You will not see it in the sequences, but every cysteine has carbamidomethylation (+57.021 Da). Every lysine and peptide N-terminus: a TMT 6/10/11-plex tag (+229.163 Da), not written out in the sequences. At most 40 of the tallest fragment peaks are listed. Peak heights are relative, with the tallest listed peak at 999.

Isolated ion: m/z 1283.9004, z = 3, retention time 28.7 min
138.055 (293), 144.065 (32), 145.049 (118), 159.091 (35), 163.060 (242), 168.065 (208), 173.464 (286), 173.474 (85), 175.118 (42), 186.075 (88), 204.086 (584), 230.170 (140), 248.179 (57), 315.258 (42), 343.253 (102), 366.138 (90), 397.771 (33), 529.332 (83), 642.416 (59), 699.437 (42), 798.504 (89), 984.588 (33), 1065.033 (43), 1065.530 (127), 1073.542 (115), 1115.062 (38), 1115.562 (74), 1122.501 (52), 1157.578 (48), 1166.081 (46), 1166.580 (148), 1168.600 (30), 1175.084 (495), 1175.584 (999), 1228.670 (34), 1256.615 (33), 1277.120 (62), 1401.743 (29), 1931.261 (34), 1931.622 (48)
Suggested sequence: IWLGVWQDNN[Glycan:HexNAc2Hex8]ATTNER via the M+1 peak (0.90)
Modifications: an N-glycan of composition HexNAc2Hex8 on N10
Explained intensity: 68%
Bond coverage: 7 of 15
Organism: Chaetomium thermophilum
Measured neutral mass: 3848.679 Da (M+1 peak)
Residues whose order the peaks leave open: Q7-E15
Interpreted peaks: 138.055 ox HexNAc fragment | 144.065 ox HexNAc fragment | 159.091 Imm-W | 168.065 ox HexNAc-2H2O | 175.118 y(1) | 186.075 ox HexNAc-H2O | 204.086 ox HexNAc | 230.170 tag ion | 315.258 a(1) | 343.253 b(1) | 366.138 ox HexHexNAc | 529.332 b(2) | 642.416 b(3) | 699.437 b(4) | 798.504 b(5) | 984.588 b(6) | 1073.542 Y0^2 | 1175.084 Y1^2 | 1175.584 Y1^2 iso1

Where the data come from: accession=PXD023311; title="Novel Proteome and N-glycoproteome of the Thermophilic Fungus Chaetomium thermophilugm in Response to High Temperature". The sample was taken from Thermochaetoides thermophila. Experimental condition: strain: CGMCC 3.17990; material: mycelium; medium: CCM medium; time: 3 days growth; temperature: 30, 50 and 55 °C mixed in one TMT set; fraction: 10. The protein sample was treated with trypsin for digestion. Acquired on Q Exactive Plus with HCD.